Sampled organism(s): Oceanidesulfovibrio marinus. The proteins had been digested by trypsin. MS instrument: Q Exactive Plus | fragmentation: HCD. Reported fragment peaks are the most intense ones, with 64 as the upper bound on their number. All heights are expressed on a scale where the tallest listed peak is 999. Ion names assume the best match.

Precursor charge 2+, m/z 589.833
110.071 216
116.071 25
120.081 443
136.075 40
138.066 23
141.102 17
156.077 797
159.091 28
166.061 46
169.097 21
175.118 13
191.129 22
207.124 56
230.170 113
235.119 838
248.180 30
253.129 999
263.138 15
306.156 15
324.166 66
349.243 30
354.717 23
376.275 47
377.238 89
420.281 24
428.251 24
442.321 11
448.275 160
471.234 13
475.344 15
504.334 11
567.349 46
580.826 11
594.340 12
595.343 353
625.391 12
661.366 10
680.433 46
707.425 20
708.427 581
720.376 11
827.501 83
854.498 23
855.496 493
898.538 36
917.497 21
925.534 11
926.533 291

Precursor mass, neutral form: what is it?
1177.651 Da, the result of (m/z minus 1.00728) times 2.

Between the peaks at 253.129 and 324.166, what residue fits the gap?
Spacing 71.037 -> alanine (A), residue mass 71.037.

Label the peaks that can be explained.
y1 +H = 156.077, y2 +P = 253.129, y3 +A = 324.166, y4 +F = 471.234, b1 +(tmt)-F = 377.238, b2 +A = 448.275, b3 +F = 595.343, b4 +L = 708.427, b5 +F = 855.496, b6 +A = 926.533, y1-H2O = 138.066, y2-H2O = 235.119, y3-H2O = 306.156, a1 = 349.243, a2 = 420.281, a3 = 567.349, a4 = 680.433, a5 = 827.501, a6 = 898.538, parent-H2O^2 = 580.826, internal AP-CO = 141.102, internal AP = 169.097, Imm-H = 110.071, Imm-F = 120.081, cleaved tag = 230.170

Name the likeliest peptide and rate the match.
1. (tmt)-FAFLFAPH | firm

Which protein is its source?
Anthranilate phosphoribosyltransferase (trpD, A0A6P1ZL23), residues 152 to 159.

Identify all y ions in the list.
y1, y2, y3 and y4.